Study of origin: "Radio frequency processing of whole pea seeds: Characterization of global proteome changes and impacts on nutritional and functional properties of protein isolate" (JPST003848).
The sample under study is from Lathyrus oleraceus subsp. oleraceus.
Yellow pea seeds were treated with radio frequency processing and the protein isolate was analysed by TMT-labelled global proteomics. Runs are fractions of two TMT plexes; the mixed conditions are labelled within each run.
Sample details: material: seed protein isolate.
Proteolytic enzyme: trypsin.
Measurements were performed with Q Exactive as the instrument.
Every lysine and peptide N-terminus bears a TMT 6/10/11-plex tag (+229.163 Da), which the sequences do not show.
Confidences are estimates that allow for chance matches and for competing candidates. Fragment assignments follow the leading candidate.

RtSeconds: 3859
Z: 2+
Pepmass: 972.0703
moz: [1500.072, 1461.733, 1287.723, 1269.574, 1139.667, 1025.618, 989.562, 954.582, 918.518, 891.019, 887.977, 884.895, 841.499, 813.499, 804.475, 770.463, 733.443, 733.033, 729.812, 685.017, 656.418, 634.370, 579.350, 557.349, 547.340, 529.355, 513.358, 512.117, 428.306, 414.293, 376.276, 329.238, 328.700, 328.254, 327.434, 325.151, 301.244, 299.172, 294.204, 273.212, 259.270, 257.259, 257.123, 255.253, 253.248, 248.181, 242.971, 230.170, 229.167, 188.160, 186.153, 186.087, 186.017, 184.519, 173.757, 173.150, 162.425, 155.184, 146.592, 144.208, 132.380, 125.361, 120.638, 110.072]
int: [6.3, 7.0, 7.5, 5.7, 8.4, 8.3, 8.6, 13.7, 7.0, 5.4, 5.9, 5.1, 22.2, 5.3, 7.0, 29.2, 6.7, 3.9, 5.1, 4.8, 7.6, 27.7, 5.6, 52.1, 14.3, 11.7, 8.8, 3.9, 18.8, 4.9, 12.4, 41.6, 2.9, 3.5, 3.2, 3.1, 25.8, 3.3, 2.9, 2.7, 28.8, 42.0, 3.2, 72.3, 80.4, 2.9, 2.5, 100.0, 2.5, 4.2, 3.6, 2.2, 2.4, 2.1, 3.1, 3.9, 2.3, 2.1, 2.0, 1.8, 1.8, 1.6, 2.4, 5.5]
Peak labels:
376.28,y1+ +K
547.34,y3+ +GN
634.37,y4+ +S
733.44,y5+ +V
804.48,y6+ +A
918.52,y7+ +N
989.56,y8+ +A
1287.72,y11+ +NAL
329.24,b1+ +V
428.31,b2+ +V
557.35,b3+ +E
656.42,b4+ +V
770.46,b5+ +N
841.50,b6+ +A
954.58,b7+ +L
1025.62,b8+ +A
1139.67,b9+ +N
301.24,a1+
529.36,a3+
813.50,a6+
186.09,int(NA)
257.12,int(ANA)
299.17,int(NAL)
230.17,whole tag
Best candidate: VVEVNALANAVSGNK (confident)
Molecular formula: C79[13C]8H149N21[15N]2O26
Explained intensity: 55%
From protein: Putative vitamin B-12-independent methionine synthase (A1Z263)
Location: 245-259
Organism: Pisum sativum
Measured neutral mass: 1942.126 Da
Stretches of unproven order: G13-N14